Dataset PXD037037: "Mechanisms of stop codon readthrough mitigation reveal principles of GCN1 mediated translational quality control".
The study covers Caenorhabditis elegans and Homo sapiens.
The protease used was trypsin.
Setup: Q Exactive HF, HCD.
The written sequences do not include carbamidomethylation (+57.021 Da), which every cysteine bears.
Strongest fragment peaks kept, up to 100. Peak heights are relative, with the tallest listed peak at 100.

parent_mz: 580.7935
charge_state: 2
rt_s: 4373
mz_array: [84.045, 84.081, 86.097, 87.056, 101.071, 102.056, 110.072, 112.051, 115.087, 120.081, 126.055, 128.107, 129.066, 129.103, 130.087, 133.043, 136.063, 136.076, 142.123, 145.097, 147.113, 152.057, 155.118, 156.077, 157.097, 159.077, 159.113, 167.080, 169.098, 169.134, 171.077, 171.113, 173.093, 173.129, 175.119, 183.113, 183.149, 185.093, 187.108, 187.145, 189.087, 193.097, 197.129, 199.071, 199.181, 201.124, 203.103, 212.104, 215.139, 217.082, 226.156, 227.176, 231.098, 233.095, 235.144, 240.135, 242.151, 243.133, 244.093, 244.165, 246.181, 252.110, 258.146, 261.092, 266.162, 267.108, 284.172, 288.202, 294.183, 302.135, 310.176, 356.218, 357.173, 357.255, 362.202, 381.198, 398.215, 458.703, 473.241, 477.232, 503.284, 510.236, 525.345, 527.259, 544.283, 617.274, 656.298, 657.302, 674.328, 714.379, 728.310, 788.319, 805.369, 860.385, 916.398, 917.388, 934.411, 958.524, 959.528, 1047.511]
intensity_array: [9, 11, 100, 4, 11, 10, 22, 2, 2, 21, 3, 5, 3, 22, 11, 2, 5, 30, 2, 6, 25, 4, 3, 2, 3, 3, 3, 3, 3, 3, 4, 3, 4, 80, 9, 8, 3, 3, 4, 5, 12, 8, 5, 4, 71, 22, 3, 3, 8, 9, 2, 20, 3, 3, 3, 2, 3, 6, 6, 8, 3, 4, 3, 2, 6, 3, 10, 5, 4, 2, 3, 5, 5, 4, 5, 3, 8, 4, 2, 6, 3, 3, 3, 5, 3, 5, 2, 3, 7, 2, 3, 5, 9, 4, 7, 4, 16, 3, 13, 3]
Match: LIEMFENHK
Match probability: 0.99
Mods: none | Calculated monoisotopic mass: 1159.5696 Da | Intensity explained: 53% | Bonds covered: 7 of 8 | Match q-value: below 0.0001 | Organism: Caenorhabditis elegans
Assignments: 86.10 (Imm-L/I), 199.18 (a2), 147.11 (y1), 110.07 (Imm-H), 129.10 (y1-H2O), 120.08 (Imm-F), 227.18 (b2), 934.41 (y7), 84.08 (Imm-K-NH3), 130.09 (y1-NH3), 102.06 (Imm-E), 284.17 (y2), 805.37 (y6), 84.05 (Imm-E-H2O), 215.14 (IE-CO internal), 398.22 (y3), 674.33 (y5), 916.40 (y7-H2O), 243.13 (IE internal), 266.16 (y2-H2O), 244.09 (EN internal), 356.22 (b3), 527.26 (y4), 458.70 (y7-H2O++), 917.39 (y7-NH3), 252.11 (NH internal), 860.39 (b7-NH3), 87.06 (Imm-N), 233.10 (EM-CO internal), 657.30 (y5-NH3), 510.24 (y4-NH3), 261.09 (EM internal)